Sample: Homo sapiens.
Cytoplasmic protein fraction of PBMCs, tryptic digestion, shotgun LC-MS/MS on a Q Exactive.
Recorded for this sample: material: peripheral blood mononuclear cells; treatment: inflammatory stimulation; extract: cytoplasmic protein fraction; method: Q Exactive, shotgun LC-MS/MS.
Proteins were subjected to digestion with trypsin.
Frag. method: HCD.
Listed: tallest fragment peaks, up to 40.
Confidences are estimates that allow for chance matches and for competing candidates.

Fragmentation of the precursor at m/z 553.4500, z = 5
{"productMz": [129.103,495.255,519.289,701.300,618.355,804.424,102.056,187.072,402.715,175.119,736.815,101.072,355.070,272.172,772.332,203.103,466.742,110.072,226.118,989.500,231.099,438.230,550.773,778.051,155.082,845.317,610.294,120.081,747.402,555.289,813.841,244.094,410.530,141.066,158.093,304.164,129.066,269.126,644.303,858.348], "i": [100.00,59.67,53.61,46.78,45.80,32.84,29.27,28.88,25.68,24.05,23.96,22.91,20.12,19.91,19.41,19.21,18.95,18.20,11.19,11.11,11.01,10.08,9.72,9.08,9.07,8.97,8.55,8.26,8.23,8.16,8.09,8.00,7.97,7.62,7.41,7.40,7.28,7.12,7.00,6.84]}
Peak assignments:
175.119 → y1 +R
304.164 → y2 +E
519.289 → y4 +SK
618.355 → y5 +V
747.402 → y6 +E
804.424 → y7 +G
402.715 → y7(2+)
438.230 → y8(2+) +A
466.742 → y9(2+) +G
989.500 → y10 +G
495.255 → y10(2+)
610.294 → y12(2+) +TE
845.317 → b8
701.300 → b13(2+)
736.815 → b14(2+) +A
772.332 → b15(2+) +A
158.093 → y1-NH3
550.773 → y11-H2O(2+)
226.118 → b2-H2O
813.841 → b16-H2O(2+)
129.066 → int. GA
187.072 → int. GE
203.103 → int. TE-CO
231.099 → int. TE
244.094 → int. DQ
101.072 → imm(Q)
102.056 → imm(E)
Candidate: KDQGDGEDSRSPEAATEGGAGEVSKER at M+1
Confidence: highly likely
Competing matches: n/a
Molecular formula: C108H176N36O49
Calculated mass: 2761.2387 Da
Protein: Rho GTPase-activating protein 30 (ARHGAP30, Q7Z6I6)
Neutral mass: 2762.214 Da (M+1 peak)